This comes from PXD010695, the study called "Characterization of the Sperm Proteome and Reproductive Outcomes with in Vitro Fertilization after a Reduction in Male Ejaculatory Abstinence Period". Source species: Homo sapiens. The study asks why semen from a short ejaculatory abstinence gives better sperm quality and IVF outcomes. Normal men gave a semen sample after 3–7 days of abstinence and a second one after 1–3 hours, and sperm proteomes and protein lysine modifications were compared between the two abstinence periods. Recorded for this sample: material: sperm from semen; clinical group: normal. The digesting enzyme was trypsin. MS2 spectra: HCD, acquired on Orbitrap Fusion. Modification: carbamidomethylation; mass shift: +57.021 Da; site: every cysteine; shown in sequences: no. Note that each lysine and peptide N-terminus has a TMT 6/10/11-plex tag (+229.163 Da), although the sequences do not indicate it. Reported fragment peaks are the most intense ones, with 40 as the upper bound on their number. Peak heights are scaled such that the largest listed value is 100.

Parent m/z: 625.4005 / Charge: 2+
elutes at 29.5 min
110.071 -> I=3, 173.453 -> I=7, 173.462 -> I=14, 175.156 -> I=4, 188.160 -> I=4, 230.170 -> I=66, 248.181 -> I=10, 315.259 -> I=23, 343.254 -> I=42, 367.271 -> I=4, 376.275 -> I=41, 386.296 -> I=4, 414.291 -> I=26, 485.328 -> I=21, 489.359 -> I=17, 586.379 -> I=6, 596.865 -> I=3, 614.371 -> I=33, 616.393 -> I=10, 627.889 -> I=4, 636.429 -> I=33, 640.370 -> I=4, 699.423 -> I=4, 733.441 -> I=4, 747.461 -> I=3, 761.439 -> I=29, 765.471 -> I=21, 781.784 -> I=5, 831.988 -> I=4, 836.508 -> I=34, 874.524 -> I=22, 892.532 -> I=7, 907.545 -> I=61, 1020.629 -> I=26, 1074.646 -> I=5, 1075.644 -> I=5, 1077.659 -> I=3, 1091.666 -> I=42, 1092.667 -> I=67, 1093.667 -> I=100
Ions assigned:
mz,ion
376.275,y1
489.359,y2
636.429,y3
765.471,y4
836.508,y5
907.545,y6
343.254,b1
414.291,b2
485.328,b3
614.371,b4
761.439,b5
874.524,b6
747.461,y4-H2O
315.259,a1
386.296,a2
586.379,a4
733.441,a5
616.393,precursor-H2O^2
230.170,cleaved tag
Possible peptides:
1. LAAEFLK (almost certain)
Modifications: only the fixed ones; Chemical formula: C54[13C]8H102N10[15N]2O14; Calculated mass: 1248.7848 Da; Error: +1.4 ppm; Intensity explained: 60%; Bond coverage: 6 of 6; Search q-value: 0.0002